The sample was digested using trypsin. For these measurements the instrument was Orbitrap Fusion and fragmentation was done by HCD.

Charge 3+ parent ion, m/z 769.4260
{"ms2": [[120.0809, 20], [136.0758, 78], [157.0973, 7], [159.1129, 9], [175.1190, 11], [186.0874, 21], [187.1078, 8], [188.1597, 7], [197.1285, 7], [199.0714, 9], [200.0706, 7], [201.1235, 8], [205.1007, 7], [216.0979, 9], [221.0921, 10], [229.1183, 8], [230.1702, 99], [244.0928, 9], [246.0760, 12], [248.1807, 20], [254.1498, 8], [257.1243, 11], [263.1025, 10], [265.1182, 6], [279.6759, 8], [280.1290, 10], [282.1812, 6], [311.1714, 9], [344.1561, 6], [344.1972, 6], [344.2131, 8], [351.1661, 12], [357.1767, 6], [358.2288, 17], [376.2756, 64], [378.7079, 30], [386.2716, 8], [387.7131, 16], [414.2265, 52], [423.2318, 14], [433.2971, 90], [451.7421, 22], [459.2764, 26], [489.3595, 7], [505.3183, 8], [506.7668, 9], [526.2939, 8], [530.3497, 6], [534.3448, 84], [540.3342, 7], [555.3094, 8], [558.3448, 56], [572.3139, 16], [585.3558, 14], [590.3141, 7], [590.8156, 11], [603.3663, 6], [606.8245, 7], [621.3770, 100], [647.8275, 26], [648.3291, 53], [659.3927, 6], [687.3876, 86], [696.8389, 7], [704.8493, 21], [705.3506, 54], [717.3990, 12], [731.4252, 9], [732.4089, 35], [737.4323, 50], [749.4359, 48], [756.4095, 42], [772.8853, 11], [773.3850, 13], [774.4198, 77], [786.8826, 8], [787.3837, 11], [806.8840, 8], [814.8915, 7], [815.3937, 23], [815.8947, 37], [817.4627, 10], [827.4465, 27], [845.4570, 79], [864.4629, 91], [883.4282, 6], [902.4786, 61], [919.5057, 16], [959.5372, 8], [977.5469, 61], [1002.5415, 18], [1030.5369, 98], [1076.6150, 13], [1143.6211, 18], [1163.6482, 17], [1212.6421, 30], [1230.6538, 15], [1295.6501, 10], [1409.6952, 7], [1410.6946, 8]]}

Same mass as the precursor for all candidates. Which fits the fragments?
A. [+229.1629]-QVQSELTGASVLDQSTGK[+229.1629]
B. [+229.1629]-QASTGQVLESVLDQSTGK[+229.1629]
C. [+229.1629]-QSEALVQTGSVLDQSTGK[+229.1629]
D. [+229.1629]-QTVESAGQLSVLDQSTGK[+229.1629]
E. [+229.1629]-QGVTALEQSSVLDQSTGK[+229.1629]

Selected: D, [+229.1629]-QTVESAGQLSVLDQSTGK[+229.1629]. b and y ions with a match: 13 for A, 13 for B, 12 for C, 19 for D and 12 for E.

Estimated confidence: 99%
Identified fragments: int SV-CO (159.1129); int GQ (186.0874); int SV (187.1078); int TV (201.1235); int QS (216.0979); int VE (229.1183); intact tag (230.1702); int DQ (244.0928); int AGQ (257.1243); int SAGQ (344.1561); int LDQ (357.1767); b1 (358.2288); y1 (376.2756); y2 (433.2971); b2 (459.2764); a3 (530.3497); y3 (534.3448); b3-H2O (540.3342); b3 (558.3448); y4-H2O (603.3663); y4 (621.3770); a4 (659.3927); b4 (687.3876); y5-H2O (731.4252); y5-NH3 (732.4089); y5 (749.4359); b5-H2O (756.4095); b5 (774.4198); a6 (817.4627); b6-H2O (827.4465); b6 (845.4570); y6 (864.4629); b7 (902.4786); y7-H2O (959.5372); y7 (977.5469); a8 (1002.5415); b8 (1030.5369); y8 (1076.6150); b9 (1143.6211); y9 (1163.6482); b10-H2O (1212.6421); b10 (1230.6538)